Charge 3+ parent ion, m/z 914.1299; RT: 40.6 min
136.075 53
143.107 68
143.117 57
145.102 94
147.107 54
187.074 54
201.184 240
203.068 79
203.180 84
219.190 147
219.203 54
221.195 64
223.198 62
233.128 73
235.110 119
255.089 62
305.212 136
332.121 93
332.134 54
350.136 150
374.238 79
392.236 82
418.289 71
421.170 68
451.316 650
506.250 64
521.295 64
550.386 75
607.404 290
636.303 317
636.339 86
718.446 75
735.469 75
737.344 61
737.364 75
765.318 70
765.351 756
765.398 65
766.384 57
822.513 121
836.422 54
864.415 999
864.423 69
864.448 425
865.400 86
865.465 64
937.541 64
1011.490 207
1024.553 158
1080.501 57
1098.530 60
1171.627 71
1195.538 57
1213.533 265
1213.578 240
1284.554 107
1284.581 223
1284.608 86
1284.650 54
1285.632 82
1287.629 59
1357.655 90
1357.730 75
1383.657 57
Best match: [+304.2054]-SEDEVFSDAVADFSDSQGVK[+304.2054] (99%)
Elemental formula: C104[13C]14H182N28[15N]2O44
Calculated mass: 2739.3337 Da
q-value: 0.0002
Annotated peaks: [(305.212, "whole tag"), (332.121, "internal-FSD-H2O"), (350.136, "internal-FSD"), (421.170, "internal-FSDA"), (451.316, "y1"), (521.295, "b2"), (550.386, "y2"), (607.404, "y3"), (636.303, "b3"), (718.446, "y4-NH3"), (735.469, "y4"), (737.364, "a4"), (765.351, "b4"), (822.513, "y5"), (836.422, "a5"), (864.423, "b5"), (937.541, "y6"), (1011.490, "b6"), (1024.553, "y7"), (1080.501, "b7-H2O"), (1098.530, "b7"), (1171.627, "y8"), (1195.538, "b8-H2O"), (1213.533, "b8"), (1284.581, "b9"), (1383.657, "b10")]

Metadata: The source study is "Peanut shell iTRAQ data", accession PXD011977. Species of origin: Arachis hypogaea. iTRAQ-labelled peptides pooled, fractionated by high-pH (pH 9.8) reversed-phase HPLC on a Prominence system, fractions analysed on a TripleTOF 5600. Experimental condition: run type: fraction series; material: shell; extract: high-pH reversed-phase peptide fraction; itraq channels: mixed treatment conditions. The protease here was trypsin. Run on TripleTOF 5600.